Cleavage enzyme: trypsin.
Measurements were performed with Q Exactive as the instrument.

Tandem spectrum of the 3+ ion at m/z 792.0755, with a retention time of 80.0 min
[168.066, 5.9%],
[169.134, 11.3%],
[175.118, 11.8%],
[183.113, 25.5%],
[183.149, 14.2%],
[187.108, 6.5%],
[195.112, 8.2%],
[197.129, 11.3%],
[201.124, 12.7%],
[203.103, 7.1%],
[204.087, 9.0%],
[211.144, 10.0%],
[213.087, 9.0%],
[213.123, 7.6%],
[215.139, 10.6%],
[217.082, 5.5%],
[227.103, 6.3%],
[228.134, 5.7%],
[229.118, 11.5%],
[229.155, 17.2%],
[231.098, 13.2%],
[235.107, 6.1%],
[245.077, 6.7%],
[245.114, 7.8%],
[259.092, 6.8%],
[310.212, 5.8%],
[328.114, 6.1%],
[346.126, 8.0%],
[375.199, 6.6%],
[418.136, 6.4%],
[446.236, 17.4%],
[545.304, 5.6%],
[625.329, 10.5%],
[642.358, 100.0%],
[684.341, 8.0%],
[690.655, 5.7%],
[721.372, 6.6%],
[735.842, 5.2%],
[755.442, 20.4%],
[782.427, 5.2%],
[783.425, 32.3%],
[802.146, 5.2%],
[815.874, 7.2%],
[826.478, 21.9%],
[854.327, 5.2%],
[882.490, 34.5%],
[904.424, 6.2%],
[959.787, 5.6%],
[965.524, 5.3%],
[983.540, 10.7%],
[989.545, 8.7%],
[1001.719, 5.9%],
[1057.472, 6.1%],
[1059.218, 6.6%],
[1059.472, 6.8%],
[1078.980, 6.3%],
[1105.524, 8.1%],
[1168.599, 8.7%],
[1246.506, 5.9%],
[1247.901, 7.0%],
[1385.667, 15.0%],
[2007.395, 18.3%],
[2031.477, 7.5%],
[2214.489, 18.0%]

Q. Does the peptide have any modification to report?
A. No, nothing to report.

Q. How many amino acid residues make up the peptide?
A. It has 22 residues.

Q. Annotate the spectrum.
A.
375.199 y3
446.236 y4
545.304 y5
642.358 y6
755.442 y7
826.478 y8
989.545 y9
217.082 b2
346.126 b3
783.425 b7
882.490 b8
983.540 b9
1385.667 b13
625.329 y6-NH3
328.114 b3-H2O
965.524 b9-H2O
684.341 b13-H2O^2
169.134 internal-PV-CO
183.113 internal-VT-H2O
183.149 internal-PI-CO
197.129 internal-PV
201.124 internal-VT
203.103 internal-TE-CO
211.144 internal-PI
213.087 internal-TE-H2O
231.098 internal-TE
235.107 internal-AY
245.077 internal-ED
310.212 internal-PIV

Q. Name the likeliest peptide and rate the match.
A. DTEKPIVVTEDSAYAIPVANNK
Certainty: 99%